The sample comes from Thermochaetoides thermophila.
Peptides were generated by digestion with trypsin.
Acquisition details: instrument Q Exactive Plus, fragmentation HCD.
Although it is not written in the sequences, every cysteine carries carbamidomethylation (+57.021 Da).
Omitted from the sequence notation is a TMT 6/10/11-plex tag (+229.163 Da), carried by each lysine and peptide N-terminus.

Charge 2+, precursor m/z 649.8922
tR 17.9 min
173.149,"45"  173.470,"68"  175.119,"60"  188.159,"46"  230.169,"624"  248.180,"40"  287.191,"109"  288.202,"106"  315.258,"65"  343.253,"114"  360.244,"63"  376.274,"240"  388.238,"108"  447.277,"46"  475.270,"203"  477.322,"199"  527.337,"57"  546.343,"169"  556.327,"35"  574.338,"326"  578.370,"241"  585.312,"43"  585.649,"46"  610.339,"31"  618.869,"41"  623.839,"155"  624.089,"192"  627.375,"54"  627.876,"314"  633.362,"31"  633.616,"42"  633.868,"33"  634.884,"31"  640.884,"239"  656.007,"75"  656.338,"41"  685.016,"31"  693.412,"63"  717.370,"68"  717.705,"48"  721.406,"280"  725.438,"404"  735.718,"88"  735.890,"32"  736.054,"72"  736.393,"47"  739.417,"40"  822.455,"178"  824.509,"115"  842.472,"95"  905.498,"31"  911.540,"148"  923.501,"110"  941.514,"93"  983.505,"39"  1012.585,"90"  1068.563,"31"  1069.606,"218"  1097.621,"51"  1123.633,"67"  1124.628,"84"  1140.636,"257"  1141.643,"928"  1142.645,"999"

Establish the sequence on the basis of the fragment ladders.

The 2+ precursor at m/z 649.8922 corresponds to a neutral mass of 1297.770 Da.

Take water plus a proton (19.018) as the start and read the y series from the C-terminus:
y1 376.274: +357.256 = K(+229.16)
y2 477.322: +101.048 = T
y3 578.370: +101.048 = T
y4 725.438: +147.068 = F
y5 824.509: +99.071 = V
y6 911.540: +87.031 = S
y7 1012.585: +101.045 = T
Final y -> MH+: 286.19 = G with the terminal +229.16

b series | from N-terminus | start H+ (1.007):
b1 287.191: +286.184 = G with the terminal +229.16
b2 388.238: +101.047 = T
b3 475.270: +87.032 = S
b4 574.338: +99.068 = V
b5 721.406: +147.068 = F
b6 822.455: +101.049 = T
b7 923.501: +101.046 = T
Beyond the last b ion, up to the whole peptide (MH+, less water): 357.27 = K(+229.16)

The match is GTSVFTTK (calculated mass 1297.765 Da).

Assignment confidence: 0.90
Assigned peaks: 230.169: tag ion, 287.191: b1, 360.244: a2, 376.274: y1, 388.238: b2, 447.277: a3, 475.270: b3, 477.322: y2, 546.343: a4, 556.327: b4-H2O, 574.338: b4, 578.370: y3, 640.884: precursor-H2O^2+, 693.412: a5, 721.406: b5, 725.438: y4, 822.455: b6, 824.509: y5, 905.498: b7-H2O, 911.540: y6, 923.501: b7, 1012.585: y7